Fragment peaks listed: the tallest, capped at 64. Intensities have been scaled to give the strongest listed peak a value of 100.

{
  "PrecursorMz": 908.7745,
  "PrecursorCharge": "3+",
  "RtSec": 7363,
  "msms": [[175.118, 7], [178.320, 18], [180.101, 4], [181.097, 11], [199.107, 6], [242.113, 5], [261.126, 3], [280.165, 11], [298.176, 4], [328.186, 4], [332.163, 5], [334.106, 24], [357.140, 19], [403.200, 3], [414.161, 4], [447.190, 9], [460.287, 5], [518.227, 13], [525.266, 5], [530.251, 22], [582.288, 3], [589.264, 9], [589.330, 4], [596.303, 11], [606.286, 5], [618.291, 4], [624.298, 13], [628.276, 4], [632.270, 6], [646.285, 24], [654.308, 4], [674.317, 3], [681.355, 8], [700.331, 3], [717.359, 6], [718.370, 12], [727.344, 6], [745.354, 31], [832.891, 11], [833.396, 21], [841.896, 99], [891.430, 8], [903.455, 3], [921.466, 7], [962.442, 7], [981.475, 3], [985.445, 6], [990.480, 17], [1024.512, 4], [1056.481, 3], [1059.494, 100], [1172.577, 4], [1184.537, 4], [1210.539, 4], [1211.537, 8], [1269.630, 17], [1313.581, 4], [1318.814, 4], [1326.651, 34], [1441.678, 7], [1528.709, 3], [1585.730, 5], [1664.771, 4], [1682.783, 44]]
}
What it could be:
1. DAM[Oxidation]IAAGVPTVPGSDGPLPEDEETALR - 99%
PTMs: oxidation on M3; Elemental formula: C115H186N30O44S; Mass error: +2.1 ppm; Share of listed intensity explained: 85%; Residues the ladder does not order: D1-M3, P9-T10, T24-L26
Peak annotations:
y1+ +R	175.118
y4+ +TAL	460.287
y5+ +E	589.330
y6+ +E	718.370
y7+ +D	833.396
y8+ +E	962.442
y9+ +P	1059.494
y9++	530.251
y10+ +L	1172.577
y11+ +P	1269.630
y12+ +G	1326.651
y13+ +D	1441.678
y14+ +S	1528.709
y15+ +G	1585.730
y16+ +P	1682.783
y16++	841.896
y17++ +V	891.430
y19++ +PT	990.480
b3+ +DAM[Oxidation]	334.106
b4+ +I	447.190
b5+ +A	518.227
b6+ +A	589.264
b7+ +G	646.285
b8+ +V	745.354
y16-H2O+	1664.771
y16-H2O++	832.891
y19-H2O++	981.475
b6-CH4SO+	525.266
b7-CH4SO+	582.288
b7-H2O+	628.276
b8-CH4SO+	681.355
b8-H2O+	727.344
b11-H2O+	1024.512
a7+	618.291
a8+	717.359
PT-H2O internal	181.097
PT internal	199.107
PGS internal	242.113
M[Oxidation]I internal	261.126
VPT-H2O internal	280.165
VPT internal	298.176
AM[Oxidation]I internal	332.163
PGSD internal	357.140
AM[Oxidation]IA internal	403.200
PGSDG internal	414.161

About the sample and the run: Recorded for this sample: organism: Homo sapiens; method: Orbitrap Fusion Lumos, trypsin digest, EThcD. Peptides were generated by digestion with trypsin. Precursors were fragmented using HCD.